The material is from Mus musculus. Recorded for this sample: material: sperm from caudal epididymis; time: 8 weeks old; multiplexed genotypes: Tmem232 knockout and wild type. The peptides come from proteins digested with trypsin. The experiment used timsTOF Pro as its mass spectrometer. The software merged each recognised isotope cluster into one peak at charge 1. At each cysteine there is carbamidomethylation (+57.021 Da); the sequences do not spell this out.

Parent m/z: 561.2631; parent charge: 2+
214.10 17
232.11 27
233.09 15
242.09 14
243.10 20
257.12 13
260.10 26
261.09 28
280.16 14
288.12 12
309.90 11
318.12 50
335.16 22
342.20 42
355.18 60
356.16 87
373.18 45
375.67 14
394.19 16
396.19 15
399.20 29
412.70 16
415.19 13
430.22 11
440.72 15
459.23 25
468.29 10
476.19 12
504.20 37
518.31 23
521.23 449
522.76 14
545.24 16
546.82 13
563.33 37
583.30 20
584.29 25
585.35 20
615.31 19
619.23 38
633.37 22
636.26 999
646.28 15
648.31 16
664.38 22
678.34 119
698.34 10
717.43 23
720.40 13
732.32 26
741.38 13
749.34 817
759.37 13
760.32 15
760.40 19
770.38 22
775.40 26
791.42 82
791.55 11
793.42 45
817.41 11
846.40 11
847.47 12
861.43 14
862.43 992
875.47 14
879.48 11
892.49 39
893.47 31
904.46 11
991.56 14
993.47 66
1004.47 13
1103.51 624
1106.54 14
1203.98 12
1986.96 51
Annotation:
m/z 335.16: y2
m/z 521.23: y3
m/z 636.26: y4
m/z 749.34: y5
m/z 862.43: y6
m/z 993.47: y7
m/z 260.10: b2
m/z 373.18: b3
m/z 318.12: y2-17
m/z 504.20: y3-17
m/z 619.23: y4-17
m/z 732.32: y5-17
m/z 242.09: b2-18
m/z 355.18: b3-18
m/z 356.16: b3-17
m/z 583.30: b5-18
m/z 584.29: b5-17
m/z 232.11: a2
m/z 342.20: internal LLD
m/z 415.19: internal LDW
Top hit: QMLLDWCR - 99%
Formula: C48H76N14O13S2
Intensity explained: 68%
Backbone bonds with an ion: 6 of 7
From protein: Smoothelin (Smtn, Q921U8)
Residues: 809-816
Measured neutral mass: 1120.512 Da
Order taken from the database: C7-R8